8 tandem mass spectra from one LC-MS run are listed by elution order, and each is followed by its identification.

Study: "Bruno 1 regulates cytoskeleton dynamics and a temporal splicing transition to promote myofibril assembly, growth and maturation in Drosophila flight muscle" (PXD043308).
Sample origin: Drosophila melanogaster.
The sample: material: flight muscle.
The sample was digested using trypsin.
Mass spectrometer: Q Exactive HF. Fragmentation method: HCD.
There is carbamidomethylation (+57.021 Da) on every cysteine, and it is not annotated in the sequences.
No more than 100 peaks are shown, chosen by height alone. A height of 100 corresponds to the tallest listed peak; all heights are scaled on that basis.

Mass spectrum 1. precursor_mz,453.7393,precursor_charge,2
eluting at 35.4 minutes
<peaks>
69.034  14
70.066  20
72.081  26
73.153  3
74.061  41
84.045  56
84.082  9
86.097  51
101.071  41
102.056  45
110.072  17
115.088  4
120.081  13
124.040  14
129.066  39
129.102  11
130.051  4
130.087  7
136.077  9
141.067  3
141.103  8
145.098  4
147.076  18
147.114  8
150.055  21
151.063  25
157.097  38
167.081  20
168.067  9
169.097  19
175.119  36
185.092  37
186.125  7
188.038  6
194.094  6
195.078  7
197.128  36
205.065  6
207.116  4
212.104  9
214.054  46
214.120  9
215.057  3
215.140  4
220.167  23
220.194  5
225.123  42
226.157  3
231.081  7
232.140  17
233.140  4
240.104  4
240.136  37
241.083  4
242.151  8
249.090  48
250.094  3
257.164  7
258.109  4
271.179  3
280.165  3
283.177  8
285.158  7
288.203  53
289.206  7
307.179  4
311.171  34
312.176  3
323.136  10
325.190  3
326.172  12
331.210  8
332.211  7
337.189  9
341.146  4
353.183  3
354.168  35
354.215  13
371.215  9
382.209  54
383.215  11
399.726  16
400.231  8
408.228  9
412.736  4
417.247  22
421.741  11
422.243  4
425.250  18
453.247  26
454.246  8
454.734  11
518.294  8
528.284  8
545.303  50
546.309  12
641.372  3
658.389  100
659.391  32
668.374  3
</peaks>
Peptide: TM[Oxidation]LQEIR
Certainty: 0.99
Mods: oxidation on M2
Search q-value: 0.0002
Organism: Drosophila melanogaster
Peak labels:
a1: 74.06
E-H2O immonium: 84.05
L/I immonium: 86.10
Q immonium: 101.07
E immonium: 102.06
y1: 175.12
b2-CH4SO: 185.09
b2-H2O: 231.08
b2: 249.09
b2 13C: 250.09
y2-NH3: 271.18
y2: 288.20
y2 13C: 289.21
y3: 417.25
p-CH4SO^2: 421.74
p-CH4SO^2 13C: 422.24
y4: 545.30
y4 13C: 546.31
y5: 658.39
y5 13C: 659.39

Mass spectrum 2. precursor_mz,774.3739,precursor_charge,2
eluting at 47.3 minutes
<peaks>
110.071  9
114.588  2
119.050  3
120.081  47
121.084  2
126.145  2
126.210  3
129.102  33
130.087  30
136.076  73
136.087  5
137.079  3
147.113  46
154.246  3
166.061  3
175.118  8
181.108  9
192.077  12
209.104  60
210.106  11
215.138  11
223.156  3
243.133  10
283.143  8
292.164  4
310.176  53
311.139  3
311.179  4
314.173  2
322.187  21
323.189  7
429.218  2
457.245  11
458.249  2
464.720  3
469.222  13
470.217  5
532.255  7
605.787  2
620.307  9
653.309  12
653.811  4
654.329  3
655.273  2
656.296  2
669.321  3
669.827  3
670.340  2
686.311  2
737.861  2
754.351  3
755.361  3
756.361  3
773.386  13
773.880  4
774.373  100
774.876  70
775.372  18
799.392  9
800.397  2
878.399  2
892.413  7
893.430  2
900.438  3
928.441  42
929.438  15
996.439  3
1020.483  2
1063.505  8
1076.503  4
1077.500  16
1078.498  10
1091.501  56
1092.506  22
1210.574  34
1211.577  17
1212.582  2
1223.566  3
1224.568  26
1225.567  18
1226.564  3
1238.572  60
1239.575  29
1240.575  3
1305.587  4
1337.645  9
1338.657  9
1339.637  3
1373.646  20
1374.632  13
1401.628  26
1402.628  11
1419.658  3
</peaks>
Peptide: LEAAREEEYFYK
Certainty: 0.99
Mods: none
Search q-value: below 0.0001
Peak labels:
F immonium: 120.08
F immonium 13C: 121.08
y1-H2O: 129.10
y1-NH3: 130.09
Y immonium: 136.08
Y immonium 13C: 137.08
y1: 147.11
a2: 215.14
b2: 243.13
int(YF-CO): 283.14
y2-H2O: 292.16
y2: 310.18
int(YF): 311.14
y2 13C: 311.18
b3: 314.17
y3: 457.25
y3 13C: 458.25
b8^2: 464.72
y4: 620.31
y10^2: 653.31
y10^2 13C: 653.81
b6: 670.34
p^2: 774.37
p^2 13C: 774.88
p^2 13C2: 775.37
b7: 799.39
b7 13C: 800.40
y6: 878.40
a8: 900.44
b8: 928.44
b8 13C: 929.44
a9: 1063.51
b9: 1091.50
b9 13C: 1092.51
a10: 1210.57
a10 13C: 1211.58
a10 13C2: 1212.58
b10: 1238.57
b10 13C: 1239.58
b10 13C2: 1240.58
y10: 1305.59
a11: 1373.65
b11: 1401.63
b11 13C: 1402.63

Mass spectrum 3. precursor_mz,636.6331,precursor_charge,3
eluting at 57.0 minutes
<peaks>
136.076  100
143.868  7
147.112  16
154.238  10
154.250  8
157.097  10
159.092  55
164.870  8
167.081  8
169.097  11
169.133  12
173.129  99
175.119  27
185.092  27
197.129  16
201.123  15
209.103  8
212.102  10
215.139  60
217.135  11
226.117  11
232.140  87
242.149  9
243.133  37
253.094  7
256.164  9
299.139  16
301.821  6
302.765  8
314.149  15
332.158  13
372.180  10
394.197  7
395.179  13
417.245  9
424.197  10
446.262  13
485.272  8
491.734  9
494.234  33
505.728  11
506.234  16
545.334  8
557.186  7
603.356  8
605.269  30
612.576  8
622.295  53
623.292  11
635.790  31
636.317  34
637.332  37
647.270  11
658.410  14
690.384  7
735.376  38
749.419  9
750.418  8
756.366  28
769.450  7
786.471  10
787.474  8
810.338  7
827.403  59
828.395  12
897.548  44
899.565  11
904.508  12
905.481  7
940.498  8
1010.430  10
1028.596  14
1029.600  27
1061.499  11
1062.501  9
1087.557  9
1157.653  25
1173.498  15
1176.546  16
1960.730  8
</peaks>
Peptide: SLWAHHDYYLQFDGR
Certainty: 0.99
Mods: none
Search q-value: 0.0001
Organism: Drosophila melanogaster
Peak labels:
Y immonium: 136.08
W immonium: 159.09
a2: 173.13
y1: 175.12
b2: 201.12
int(AH): 209.10
y2: 232.14
int(LQ): 242.15
int(HD): 253.09
int(WAH): 395.18
b7^2: 424.20
y4: 494.23
b8^2: 505.73
y5-NH3: 605.27
y5: 622.30
y6: 735.38
b8: 1010.43
y8: 1061.50
y8 13C: 1062.50
b9: 1173.50
y9: 1176.55
Likely co-fragmented peptide: IEELQLVVAEK (2+, m/z 635.87): y1 147.11, b2 243.13, y4 446.26, y6 658.41, y7 786.47, y9 1028.60

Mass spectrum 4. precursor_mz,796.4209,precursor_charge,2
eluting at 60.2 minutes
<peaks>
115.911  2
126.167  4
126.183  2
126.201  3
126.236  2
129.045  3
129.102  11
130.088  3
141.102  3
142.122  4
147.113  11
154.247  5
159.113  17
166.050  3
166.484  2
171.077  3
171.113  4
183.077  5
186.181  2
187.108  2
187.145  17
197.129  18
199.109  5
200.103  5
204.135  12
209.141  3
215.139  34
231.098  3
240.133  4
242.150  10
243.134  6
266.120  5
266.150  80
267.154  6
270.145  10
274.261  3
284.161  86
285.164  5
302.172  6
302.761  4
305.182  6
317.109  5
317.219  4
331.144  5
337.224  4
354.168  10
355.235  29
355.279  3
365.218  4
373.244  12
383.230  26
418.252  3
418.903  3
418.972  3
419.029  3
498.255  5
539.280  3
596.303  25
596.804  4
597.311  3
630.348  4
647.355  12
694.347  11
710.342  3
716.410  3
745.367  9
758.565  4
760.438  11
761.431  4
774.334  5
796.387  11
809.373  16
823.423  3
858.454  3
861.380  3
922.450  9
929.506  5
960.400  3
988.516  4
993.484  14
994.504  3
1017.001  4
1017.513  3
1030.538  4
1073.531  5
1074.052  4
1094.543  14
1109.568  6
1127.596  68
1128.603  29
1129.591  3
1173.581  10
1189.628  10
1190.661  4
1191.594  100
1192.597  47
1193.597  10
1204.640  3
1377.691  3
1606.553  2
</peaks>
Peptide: LTSVPTALDM[Oxidation]ELTGK
Certainty: 0.90
Mods: oxidation on M10
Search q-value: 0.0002
Organism: Drosophila melanogaster
Peak labels:
y1-H2O: 129.10
y1-NH3: 130.09
y1: 147.11
int(PT-CO): 171.11
y2-NH3: 187.11
a2: 187.15
b2-H2O: 197.13
int(PT): 199.11
y2: 204.14
b2: 215.14
int(EL): 243.13
int(PTA): 270.15
b3-H2O: 284.16
b3-H2O 13C: 285.16
b3: 302.17
y3: 305.18
b4-H2O: 383.23
int(PTALD): 498.26
y11^2: 596.30
y11^2 13C: 596.80
y11^2 13C2: 597.31
y6-CH4SO: 630.35
y6: 694.35
y7: 809.37
y8-CH4SO: 858.45
y8: 922.45
y10-CH4SO: 1030.54
y10: 1094.54
y11-CH4SO: 1127.60
y11-CH4SO 13C: 1128.60
y11-H2O: 1173.58
y11: 1191.59
y11 13C: 1192.60
y11 13C2: 1193.60
y13: 1377.69

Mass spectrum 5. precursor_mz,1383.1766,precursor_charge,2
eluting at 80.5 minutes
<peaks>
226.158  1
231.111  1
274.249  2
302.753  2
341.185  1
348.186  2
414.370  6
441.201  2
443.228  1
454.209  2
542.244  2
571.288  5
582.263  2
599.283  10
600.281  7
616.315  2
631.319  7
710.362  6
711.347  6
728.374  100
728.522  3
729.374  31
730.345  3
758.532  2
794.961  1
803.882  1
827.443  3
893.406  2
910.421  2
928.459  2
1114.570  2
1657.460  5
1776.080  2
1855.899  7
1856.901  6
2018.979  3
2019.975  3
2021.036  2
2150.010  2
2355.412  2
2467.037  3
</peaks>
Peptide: QFSGPVMYPDEVTSLWTVPPWNSK
Certainty: 0.90
Mods: none
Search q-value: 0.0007
Organism: Drosophila melanogaster
Peak labels:
y3: 348.19
int(PDEV): 441.20
int(PDEVT): 542.24
int(PPWNS): 582.26
b6-NH3: 599.28
b6-NH3 13C: 600.28
b6: 616.32
y5: 631.32
y6-H2O: 710.36
y6-NH3: 711.35
y6: 728.37
y6 13C: 729.37
y7: 827.44
b8: 910.42
y16^2: 928.46
y9: 1114.57
y16: 1855.90
y16 13C: 1856.90
y17: 2018.98
y17 13C: 2019.98
y18: 2150.01

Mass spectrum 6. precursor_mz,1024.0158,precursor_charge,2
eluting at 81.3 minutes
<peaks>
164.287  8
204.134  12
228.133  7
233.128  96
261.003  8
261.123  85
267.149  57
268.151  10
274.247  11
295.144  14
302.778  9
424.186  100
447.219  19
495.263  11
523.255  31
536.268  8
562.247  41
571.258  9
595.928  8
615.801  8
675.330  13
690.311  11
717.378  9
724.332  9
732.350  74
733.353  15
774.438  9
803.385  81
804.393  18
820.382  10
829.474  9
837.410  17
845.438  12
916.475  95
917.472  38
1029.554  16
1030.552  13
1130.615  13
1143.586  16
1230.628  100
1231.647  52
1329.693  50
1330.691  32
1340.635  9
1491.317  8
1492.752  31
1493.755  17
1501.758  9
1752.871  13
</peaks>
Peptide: FFPYYVSNILAGIDNEGK
Certainty: 0.99
Mods: none
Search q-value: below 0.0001
Organism: Drosophila melanogaster
Peak labels:
y2: 204.13
int(NI): 228.13
int(PY-CO): 233.13
int(PY): 261.12
a2: 267.15
a2 13C: 268.15
b2: 295.14
int(PYY): 424.19
y4: 447.22
int(PYYV): 523.26
y5: 562.25
y6: 675.33
int(PYYVSN): 724.33
y7: 732.35
y7 13C: 733.35
y8: 803.39
y8 13C: 804.39
y9: 916.48
y9 13C: 917.47
y10: 1029.55
y10 13C: 1030.55
y11: 1143.59
y12: 1230.63
y13: 1329.69
y13 13C: 1330.69
y14: 1492.75
y14 13C: 1493.76
y16: 1752.87

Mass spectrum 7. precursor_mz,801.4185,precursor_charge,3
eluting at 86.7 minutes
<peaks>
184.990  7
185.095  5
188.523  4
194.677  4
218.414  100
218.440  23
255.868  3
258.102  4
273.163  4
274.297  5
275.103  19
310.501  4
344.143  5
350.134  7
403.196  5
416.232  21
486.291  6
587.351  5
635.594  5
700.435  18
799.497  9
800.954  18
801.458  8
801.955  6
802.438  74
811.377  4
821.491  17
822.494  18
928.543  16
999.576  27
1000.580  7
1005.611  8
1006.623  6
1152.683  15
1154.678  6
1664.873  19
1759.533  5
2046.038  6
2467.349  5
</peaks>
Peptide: VQEHSAAFFDTGIAEVIVEALR
Certainty: 0.90
Mods: none
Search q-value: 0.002
Organism: Drosophila melanogaster
Peak labels:
y5: 587.35
y6: 700.44
y7: 799.50
y8: 928.54
y9: 999.58
y9 13C: 1000.58
y11-NH3: 1152.68
y19: 2046.04

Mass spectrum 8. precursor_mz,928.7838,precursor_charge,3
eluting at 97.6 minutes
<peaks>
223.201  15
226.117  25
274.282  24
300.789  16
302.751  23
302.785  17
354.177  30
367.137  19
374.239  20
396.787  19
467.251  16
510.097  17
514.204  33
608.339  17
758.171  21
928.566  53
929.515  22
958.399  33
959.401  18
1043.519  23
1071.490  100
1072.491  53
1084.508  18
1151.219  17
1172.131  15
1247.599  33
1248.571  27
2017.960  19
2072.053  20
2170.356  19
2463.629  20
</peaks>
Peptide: DGGHFPAFELPQQLYDDFVSFVQK
Certainty: 0.90
Mods: none
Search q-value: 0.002
Organism: Drosophila melanogaster
Peak labels:
int(PQ): 226.12
int(PQQ): 354.18
b4: 367.14
y3: 374.24
b5: 514.20
y5: 608.34
b9: 958.40
b9 13C: 959.40
y17-NH3^2: 1043.52
b10: 1071.49
b10 13C: 1072.49
y10: 1247.60